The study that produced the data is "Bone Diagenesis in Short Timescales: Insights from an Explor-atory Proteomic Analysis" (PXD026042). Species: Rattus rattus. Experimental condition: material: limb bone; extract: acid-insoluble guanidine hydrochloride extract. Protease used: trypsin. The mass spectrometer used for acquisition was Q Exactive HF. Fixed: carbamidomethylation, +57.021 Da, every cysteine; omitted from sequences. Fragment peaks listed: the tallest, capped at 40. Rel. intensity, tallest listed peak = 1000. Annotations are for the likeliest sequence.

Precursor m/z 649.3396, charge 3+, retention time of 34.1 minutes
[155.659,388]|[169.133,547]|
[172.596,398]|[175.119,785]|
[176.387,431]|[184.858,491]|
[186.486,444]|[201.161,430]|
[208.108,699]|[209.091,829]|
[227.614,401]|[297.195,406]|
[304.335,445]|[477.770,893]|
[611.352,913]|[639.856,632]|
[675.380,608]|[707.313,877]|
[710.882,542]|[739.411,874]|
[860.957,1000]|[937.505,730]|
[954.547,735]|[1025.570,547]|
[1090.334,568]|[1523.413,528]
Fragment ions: 860.957 = y(18)++; 611.352 = y(11)++; 477.770 = y(8)++; 707.313 = b(9)-H2O; 739.411 = y(15)++; 209.091 = b(2)-NH3; 175.119 = y(1); 954.547 = y(8); 937.505 = y(8)-NH3; 208.108 = b(2)-H2O; 639.856 = y(12)++; 675.380 = y(13)++; 1025.570 = y(9); 710.882 = y(14)++
Peptide: QPGDAGAAGPVAPLCPGRVR (highly likely, 90%)
Calculated monoisotopic mass: 1944.9952 Da | Precursor error: +0.9 ppm | Intensity explained: 66% | Bond coverage: 9 of 19 | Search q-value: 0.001 | Protein match: Alpha-2-HS-glycoprotein (Ahsg, P24090) | Position in protein: 329-348 | Order not shown by the fragments: Q1-P2, G3-A5, P10-V11, P13-V19